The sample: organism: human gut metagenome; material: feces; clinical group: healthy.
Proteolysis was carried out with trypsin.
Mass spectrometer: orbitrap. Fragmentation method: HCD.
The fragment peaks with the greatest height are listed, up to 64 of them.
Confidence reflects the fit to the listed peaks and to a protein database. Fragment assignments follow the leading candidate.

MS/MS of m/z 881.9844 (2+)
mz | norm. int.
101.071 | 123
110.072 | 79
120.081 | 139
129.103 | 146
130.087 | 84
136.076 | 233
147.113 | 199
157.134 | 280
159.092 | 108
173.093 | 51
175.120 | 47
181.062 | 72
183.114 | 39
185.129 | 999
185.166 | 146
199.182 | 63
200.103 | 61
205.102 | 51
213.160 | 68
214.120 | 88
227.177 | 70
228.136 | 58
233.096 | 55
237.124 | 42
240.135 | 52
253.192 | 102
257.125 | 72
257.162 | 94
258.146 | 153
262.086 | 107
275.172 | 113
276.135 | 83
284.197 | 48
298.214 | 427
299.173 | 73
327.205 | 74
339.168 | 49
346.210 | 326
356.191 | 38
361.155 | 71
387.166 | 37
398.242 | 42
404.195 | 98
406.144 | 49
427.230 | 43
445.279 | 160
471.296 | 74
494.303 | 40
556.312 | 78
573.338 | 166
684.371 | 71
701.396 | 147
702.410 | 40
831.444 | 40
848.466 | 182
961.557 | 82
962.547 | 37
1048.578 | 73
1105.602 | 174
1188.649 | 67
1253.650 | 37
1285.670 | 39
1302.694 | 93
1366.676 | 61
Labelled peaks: y(1) (147.113) | y(2) (275.172) | y(3) (346.210) | y(4) (445.279) | y(5) (573.338) | y(6) (701.396) | y(7) (848.466) | y(8) (961.557) | y(9) (1048.578) | y(10) (1105.602) | y(12) (1366.676) | b(2) (185.129) | b(3) (298.214) | y(1)-H2O (129.103) | y(1)-NH3 (130.087) | y(2)-H2O (257.162) | y(2)-NH3 (258.146) | y(5)-NH3 (556.312) | y(6)-NH3 (684.371) | y(7)-NH3 (831.444) | y(11)-CH4SO (1188.649) | b(5)-NH3 (494.303) | a(2) (157.134) | internal-IV-CO (185.166) | internal-AQ (200.103) | internal-IV (213.160) | internal-VN (214.120) | internal-QV (228.136) | internal-QQ (257.125) | internal-NM[+15.9949] (262.086) | internal-FQ (276.135) | internal-AIV (284.197) | internal-QVA (299.173) | internal-IVN (327.205) | internal-QQV (356.191) | internal-VNM[+15.9949] (361.155) | internal-AIVN (398.242) | internal-FQQ (404.195) | internal-NM[+15.9949]GS (406.144) | internal-QQVA (427.230) | imm. Q (101.071) | imm. F (120.081)
Sequence: IAIVNM[+15.9949]GSLFQQVAQK [99%]
PTMs: oxidation on M6
Chemical formula: C78H131N21O23S
Calculated monoisotopic mass: 1761.9447 Da
Matched intensity: 79%
Cleavages seen: 13 of 15